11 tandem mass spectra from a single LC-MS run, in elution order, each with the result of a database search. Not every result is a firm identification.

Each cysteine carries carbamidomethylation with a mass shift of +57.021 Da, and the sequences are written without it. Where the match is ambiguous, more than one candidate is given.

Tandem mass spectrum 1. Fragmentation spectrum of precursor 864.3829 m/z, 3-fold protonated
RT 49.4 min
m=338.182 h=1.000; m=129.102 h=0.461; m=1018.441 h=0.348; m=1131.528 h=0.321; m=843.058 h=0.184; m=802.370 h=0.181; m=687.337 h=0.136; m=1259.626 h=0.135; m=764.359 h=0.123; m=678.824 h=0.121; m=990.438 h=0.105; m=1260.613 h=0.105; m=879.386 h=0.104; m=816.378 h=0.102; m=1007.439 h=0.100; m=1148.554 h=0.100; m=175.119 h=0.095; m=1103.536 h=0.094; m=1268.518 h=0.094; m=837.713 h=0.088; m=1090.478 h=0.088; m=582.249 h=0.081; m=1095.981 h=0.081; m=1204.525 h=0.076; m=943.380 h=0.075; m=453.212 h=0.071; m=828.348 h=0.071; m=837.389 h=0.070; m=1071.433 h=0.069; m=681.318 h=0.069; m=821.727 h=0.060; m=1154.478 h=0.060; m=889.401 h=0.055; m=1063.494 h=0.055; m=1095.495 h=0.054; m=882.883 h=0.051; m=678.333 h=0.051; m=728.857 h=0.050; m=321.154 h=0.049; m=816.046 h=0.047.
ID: SDQSRLDSELKNM[Oxidation]QDM[Oxidation]VEDYR - 99%
Identified fragments:
175.119 → y_1
321.154 → y_2-NH3
338.182 → y_2
453.212 → y_3
582.249 → y_4
678.333 → b_12-H2O(2+)
678.824 → b_12-NH3(2+)
681.318 → y_5
687.337 → b_6
764.359 → y_6-CH4SO
802.370 → b_7
816.378 → b_14-NH3(2+)
828.348 → y_6
879.386 → y_7-CH4SO
889.401 → b_8
943.380 → y_7
1007.439 → y_8-CH4SO
1018.441 → b_9
1071.433 → y_8
1103.536 → a_10
1131.528 → b_10
1154.478 → y_9-CH4SO
1259.626 → b_11
1268.518 → y_10-CH4SO

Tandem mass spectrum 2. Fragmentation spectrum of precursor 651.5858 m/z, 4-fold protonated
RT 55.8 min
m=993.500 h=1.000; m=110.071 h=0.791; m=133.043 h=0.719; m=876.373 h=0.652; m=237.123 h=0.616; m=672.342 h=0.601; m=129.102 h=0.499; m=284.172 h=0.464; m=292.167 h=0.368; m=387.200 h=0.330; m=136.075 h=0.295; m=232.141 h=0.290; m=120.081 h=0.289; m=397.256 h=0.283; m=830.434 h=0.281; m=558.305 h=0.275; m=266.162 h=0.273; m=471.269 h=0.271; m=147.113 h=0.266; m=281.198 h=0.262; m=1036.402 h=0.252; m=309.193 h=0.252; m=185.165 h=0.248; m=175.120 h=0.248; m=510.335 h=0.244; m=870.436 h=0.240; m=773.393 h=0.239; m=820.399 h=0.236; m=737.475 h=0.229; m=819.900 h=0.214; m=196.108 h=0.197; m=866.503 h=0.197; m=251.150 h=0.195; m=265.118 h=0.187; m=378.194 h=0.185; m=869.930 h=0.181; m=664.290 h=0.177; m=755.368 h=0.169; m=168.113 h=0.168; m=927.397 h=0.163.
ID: SRLNSNTQGEM[Oxidation]KFEVENLILHK - 99%
Identified fragments:
110.071 → imm(H)
120.081 → imm(F)
129.102 → y_1-H2O
147.113 → y_1
266.162 → y_2-H2O
284.172 → y_2
378.194 → b_7-H2O(2+)
387.200 → b_7(2+)
397.256 → y_3
471.269 → b_4
510.335 → y_4
558.305 → b_5
672.342 → b_6
737.475 → y_6
755.368 → b_13(2+)
773.393 → b_7
866.503 → y_7

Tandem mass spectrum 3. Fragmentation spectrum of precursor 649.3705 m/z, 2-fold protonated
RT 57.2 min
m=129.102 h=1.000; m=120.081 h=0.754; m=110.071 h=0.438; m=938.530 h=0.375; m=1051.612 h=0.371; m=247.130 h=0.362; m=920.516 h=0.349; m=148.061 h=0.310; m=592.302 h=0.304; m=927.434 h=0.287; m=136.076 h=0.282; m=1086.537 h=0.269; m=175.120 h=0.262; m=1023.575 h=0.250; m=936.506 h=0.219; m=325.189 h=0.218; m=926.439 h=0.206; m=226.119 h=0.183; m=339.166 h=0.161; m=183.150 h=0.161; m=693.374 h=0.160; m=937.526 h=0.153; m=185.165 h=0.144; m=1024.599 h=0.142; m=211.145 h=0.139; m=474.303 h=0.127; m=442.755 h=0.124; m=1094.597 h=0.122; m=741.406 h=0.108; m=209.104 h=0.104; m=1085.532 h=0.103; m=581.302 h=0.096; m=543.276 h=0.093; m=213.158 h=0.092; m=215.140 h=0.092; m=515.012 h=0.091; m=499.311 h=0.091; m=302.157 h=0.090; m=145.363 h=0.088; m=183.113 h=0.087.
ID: unidentified

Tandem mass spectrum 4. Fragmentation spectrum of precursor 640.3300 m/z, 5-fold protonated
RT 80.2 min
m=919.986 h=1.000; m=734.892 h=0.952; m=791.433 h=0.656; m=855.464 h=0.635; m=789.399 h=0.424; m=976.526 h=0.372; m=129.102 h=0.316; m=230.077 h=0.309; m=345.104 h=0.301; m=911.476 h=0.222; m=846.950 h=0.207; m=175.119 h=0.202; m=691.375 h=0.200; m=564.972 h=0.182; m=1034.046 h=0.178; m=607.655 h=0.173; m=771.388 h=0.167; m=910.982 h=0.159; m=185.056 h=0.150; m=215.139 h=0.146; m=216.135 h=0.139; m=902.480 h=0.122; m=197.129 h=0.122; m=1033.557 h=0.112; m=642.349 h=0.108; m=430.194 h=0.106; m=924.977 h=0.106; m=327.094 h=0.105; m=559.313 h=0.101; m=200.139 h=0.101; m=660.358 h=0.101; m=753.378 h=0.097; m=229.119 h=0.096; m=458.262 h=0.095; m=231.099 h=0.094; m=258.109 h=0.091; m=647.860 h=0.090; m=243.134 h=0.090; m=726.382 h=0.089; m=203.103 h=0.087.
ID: not identified

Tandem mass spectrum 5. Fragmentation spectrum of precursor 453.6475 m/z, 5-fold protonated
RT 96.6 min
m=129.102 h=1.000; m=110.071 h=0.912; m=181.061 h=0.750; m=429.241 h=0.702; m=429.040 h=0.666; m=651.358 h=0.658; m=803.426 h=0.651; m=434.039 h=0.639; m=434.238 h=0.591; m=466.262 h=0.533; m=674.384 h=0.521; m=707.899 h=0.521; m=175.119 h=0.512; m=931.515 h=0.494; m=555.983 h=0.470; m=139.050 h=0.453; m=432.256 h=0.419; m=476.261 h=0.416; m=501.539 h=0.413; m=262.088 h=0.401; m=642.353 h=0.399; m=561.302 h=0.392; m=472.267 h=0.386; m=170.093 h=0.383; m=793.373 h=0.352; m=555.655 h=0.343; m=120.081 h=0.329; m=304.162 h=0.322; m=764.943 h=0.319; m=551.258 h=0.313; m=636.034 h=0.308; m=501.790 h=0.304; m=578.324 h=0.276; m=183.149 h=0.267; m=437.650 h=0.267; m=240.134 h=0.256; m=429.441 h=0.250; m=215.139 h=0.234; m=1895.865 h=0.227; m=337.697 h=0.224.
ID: NM[Oxidation]PLQHLLEQIKELEKER - 99%
Identified fragments:
110.071 → imm(H)
175.119 → y_1
262.088 → b_2
304.162 → y_2
337.697 → y_5(2+)
432.256 → y_3
466.262 → y_7(2+)
472.267 → y_11(3+)
476.261 → PLQH internal
555.655 → y_13(3+)
561.302 → y_4
578.324 → y_9-NH3(2+)
636.034 → y_15(3+)
642.353 → y_10-H2O(2+)
651.358 → y_10(2+)
674.384 → y_5
707.899 → y_11(2+)
803.426 → y_6
931.515 → y_7

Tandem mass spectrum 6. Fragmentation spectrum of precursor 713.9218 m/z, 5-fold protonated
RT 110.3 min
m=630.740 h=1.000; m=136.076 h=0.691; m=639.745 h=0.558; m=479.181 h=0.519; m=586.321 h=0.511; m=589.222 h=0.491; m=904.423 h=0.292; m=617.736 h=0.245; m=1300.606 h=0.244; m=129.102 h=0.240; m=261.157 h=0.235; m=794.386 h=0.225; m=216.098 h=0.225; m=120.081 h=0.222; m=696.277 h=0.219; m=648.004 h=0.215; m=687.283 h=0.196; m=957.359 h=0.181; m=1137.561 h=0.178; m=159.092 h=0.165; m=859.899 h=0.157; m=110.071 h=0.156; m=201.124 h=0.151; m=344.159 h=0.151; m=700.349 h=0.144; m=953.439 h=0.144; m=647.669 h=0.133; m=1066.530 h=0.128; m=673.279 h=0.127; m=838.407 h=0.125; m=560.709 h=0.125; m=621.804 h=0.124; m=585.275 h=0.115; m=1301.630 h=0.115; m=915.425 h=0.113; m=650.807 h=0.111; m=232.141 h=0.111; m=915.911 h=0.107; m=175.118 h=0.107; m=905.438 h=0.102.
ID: HM[Oxidation]HFDGTDYGTLLSQQMGMVYALDHDPVENK - 99%
Identified fragments:
110.071 → imm(H)
120.081 → imm(F)
129.102 → y_1-H2O
136.076 → imm(Y)
201.124 → LS internal
216.098 → SQ internal
261.157 → y_2
344.159 → SQQ internal
479.181 → b_8(2+)
560.709 → b_9(2+)
586.321 → y_5
589.222 → b_10(2+)
630.740 → b_11-H2O(2+)
639.745 → b_11(2+)
650.807 → y_11(2+)
687.283 → b_12-H2O(2+)
696.277 → b_12(2+)
700.349 → y_12(2+)
794.386 → y_14(2+)
838.407 → y_7
859.899 → y_15(2+)
915.425 → y_16-NH3(2+)
953.439 → y_8
957.359 → b_8
1066.530 → y_9
1137.561 → y_10
1300.606 → y_11

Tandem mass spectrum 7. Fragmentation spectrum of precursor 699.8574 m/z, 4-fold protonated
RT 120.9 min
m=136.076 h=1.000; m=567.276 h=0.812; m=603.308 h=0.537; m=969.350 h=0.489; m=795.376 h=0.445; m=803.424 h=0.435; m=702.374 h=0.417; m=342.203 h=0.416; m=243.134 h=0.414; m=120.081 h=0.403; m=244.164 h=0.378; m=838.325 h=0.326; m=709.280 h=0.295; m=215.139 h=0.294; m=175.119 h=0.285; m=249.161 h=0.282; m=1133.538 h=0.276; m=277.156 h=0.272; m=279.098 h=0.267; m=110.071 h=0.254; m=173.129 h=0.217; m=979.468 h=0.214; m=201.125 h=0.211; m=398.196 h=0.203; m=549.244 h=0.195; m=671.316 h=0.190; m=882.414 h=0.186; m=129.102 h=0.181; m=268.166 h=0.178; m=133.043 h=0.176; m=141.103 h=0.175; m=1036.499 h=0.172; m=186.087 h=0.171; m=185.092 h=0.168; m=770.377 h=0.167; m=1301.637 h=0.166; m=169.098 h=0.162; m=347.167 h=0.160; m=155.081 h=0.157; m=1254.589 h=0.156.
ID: ELVVPVAGSCVVDAVPAPGPSPSLYCR - 90%
Identified fragments:
133.043 → imm(C(cam))
136.076 → imm(Y)
141.103 → PA-CO internal
155.081 → PG internal
169.098 → PA internal
173.129 → SL-CO internal
175.119 → y_1
185.092 → PS internal
201.125 → SL internal
215.139 → a_2
243.134 → b_2
249.161 → LY-CO internal
268.166 → PVA internal
277.156 → LY internal
342.203 → b_3
398.196 → y_6(2+)
567.276 → y_10(2+)
795.376 → y_6
882.414 → y_7
979.468 → y_8
1036.499 → y_9
1133.538 → y_10
1301.637 → y_12

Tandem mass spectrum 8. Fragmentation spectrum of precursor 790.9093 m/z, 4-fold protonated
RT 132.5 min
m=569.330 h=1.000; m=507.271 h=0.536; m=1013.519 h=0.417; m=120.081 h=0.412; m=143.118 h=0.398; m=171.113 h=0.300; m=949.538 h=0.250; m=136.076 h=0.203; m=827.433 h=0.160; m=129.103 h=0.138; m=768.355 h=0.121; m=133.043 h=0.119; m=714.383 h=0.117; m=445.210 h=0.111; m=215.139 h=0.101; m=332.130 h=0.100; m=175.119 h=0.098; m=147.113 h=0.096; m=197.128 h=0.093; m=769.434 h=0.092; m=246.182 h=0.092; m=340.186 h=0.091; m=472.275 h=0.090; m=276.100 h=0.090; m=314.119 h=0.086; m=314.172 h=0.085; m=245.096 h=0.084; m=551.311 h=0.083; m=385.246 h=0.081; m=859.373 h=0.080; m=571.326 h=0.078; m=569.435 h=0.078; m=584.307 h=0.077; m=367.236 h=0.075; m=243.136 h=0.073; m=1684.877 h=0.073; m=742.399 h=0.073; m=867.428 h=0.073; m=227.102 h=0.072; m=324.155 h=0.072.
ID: AVLTIDEKGTEAAGAM[Oxidation]FLEAIPM[Oxidation]SIPPEVK - 90%
Identified fragments:
120.081 → imm(F)
129.103 → y_1-H2O
143.118 → a_2
147.113 → y_1
171.113 → b_2
197.128 → LT-H2O internal
215.139 → LT internal
227.102 → PE internal
243.136 → LE internal
245.096 → PM[Oxidation] internal
246.182 → y_2
276.100 → GAM[Oxidation] internal
314.119 → PM[Oxidation]S-H2O internal
314.172 → LEA internal
324.155 → PPE internal
332.130 → PM[Oxidation]S internal
367.236 → b_4-H2O
385.246 → b_4
445.210 → IPM[Oxidation]S internal
472.275 → y_4
507.271 → y_9(2+)
551.311 → y_5-H2O
569.330 → y_5
714.383 → b_15(2+)
742.399 → b_7
769.434 → y_7
949.538 → y_9-CH4SO
1013.519 → y_9

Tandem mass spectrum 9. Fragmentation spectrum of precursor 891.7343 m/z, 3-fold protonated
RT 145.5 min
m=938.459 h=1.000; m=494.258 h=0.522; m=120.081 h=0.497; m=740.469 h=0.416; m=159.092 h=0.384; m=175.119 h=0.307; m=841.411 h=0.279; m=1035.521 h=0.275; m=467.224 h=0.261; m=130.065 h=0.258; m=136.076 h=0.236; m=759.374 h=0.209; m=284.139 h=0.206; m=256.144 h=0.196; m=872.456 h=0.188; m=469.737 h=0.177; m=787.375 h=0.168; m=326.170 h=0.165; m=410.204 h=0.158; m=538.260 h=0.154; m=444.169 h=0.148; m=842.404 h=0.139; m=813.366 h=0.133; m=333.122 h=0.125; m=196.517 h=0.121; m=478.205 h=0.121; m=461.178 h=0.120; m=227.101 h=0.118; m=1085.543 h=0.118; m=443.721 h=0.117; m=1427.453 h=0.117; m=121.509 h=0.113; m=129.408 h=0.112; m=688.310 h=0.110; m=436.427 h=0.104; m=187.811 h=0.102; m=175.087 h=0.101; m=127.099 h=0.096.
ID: [Gln->pyro-Glu]-QGLQGAQM[Oxidation]GQPWCFFPPSYPSYK - 90%
Identified fragments:
120.081 → imm(F)
136.076 → imm(Y)
159.092 → imm(W)
256.144 → PW-CO internal
284.139 → PW internal
333.122 → QM[Oxidation]G internal
410.204 → b_4
444.169 → PWC internal
461.178 → QM[Oxidation]GQ internal
467.224 → b_5
469.737 → y_8(2+)
494.258 → y_4
538.260 → b_6
688.310 → y_11-NH3(2+)
813.366 → b_8
841.411 → y_7
938.459 → y_8
1085.543 → y_9

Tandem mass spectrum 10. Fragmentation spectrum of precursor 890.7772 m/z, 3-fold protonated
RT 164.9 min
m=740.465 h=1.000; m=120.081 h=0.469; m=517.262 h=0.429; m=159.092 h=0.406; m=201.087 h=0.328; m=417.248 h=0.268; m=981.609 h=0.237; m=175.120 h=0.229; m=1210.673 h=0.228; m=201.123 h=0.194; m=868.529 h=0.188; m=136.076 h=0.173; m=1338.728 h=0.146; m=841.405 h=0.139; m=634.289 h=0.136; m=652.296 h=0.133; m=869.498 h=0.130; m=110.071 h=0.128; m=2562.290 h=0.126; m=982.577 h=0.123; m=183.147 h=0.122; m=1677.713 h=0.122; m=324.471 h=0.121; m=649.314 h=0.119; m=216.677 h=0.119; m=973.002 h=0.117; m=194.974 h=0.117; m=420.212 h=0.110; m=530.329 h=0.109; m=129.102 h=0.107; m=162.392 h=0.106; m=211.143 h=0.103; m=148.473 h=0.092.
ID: [Gln->pyro-Glu]-QIAEGTSISEM[Oxidation]WQNDLQPLLIER - 90%
Identified fragments:
159.092 → imm(W)
175.120 → y_1
183.147 → PL-CO internal
201.087 → AE internal
201.123 → SI internal
211.143 → PL internal
417.248 → y_3
530.329 → y_4
652.296 → b_7-H2O
740.465 → y_6
868.529 → y_7
981.609 → y_8
1210.673 → y_10
1338.728 → y_11

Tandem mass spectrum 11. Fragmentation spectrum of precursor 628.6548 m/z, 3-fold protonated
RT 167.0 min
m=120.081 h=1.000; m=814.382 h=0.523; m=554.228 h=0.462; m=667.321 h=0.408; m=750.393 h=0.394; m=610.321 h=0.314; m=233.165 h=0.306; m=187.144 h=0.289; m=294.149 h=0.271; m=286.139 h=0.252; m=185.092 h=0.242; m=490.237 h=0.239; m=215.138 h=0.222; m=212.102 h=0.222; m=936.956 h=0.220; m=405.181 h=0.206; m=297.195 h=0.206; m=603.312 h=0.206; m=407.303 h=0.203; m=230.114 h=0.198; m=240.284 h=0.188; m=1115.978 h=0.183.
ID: GATIVDALDTLFIMEM[Oxidation]K - 85%; or GATIVDALDTLFIM[Oxidation]EMK - 5%
Positional isomers that this scan does not fully resolve.
Identified fragments, taking the likeliest candidate:
120.081 → imm(F)
187.144 → TI-CO internal
212.102 → y_3(2+)
215.138 → TI internal
230.114 → b_3
286.139 → VDA internal
294.149 → y_2
405.181 → y_3-H2O
490.237 → y_4-CH4SO
554.228 → y_4
610.321 → b_7-H2O
667.321 → y_5
814.382 → y_6

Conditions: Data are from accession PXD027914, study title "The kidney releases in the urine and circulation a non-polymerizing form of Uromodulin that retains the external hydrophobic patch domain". The sample was prepared from Homo sapiens. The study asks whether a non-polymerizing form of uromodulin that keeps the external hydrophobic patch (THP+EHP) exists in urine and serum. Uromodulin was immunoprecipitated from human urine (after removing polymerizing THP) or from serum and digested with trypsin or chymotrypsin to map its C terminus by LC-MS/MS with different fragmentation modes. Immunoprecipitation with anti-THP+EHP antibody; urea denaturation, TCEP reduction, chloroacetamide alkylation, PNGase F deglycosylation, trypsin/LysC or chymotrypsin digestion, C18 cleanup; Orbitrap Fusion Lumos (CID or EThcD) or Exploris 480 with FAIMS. Experimental condition: material: urine; method: Orbitrap Exploris 480, FAIMS 3 compensation voltages, 180 min gradient. Cleavage enzyme: trypsin. Fragmentation was done with HCD.